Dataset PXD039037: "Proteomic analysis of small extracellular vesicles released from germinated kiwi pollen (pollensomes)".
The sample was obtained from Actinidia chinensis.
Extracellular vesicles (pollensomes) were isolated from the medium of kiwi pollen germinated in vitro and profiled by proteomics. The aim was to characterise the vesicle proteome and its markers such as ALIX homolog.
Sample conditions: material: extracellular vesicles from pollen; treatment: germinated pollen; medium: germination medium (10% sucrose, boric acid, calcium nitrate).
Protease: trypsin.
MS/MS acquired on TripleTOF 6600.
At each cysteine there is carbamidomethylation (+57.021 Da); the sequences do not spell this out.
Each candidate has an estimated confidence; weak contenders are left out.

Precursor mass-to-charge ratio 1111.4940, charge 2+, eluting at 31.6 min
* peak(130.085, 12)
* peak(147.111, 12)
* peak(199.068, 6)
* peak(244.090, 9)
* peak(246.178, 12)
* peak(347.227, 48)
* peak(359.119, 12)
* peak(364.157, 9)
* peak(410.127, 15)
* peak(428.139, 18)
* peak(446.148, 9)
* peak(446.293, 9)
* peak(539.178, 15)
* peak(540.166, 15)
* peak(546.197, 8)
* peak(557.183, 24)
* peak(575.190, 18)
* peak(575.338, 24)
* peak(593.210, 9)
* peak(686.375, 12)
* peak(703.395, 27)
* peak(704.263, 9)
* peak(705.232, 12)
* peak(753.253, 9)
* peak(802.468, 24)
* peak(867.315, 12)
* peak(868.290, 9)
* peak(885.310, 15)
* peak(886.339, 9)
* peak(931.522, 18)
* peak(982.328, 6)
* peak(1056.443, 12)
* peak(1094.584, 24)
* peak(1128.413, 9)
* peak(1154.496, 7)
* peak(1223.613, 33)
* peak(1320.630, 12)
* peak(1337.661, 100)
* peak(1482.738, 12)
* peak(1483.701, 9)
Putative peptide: ENDSEFYNEYEVQEVTVK (confidence 99%)
Modified residues: none
Formula: C97H140N22O38
Precursor mass error: +1.6 ppm
Backbone bonds with an ion: 15 of 17
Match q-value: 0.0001
Organism: Actinidia chinensis
Neutral mass: 2220.973 Da
Residues whose order the peaks leave open: E1-N2, F6-Y7
Ion assignments: 130.085 y1-NH3 | 147.111 y1 | 244.090 b2 | 246.178 y2 | 347.227 y3 | 359.119 b3 | 428.139 b4-H2O | 446.148 b4 | 446.293 y4 | 557.183 b5-H2O | 575.190 b5 | 575.338 y5 | 686.375 y6-NH3 | 703.395 y6 | 704.263 b6-H2O | 705.232 b6-NH3 | 802.468 y7 | 867.315 b7-H2O | 868.290 b7-NH3 | 885.310 b7 | 931.522 y8 | 982.328 b8-NH3 | 1094.584 y9 | 1128.413 b9 | 1223.613 y10 | 1320.630 y11-NH3 | 1337.661 y11 | 1482.738 y12-H2O | 1483.701 y12-NH3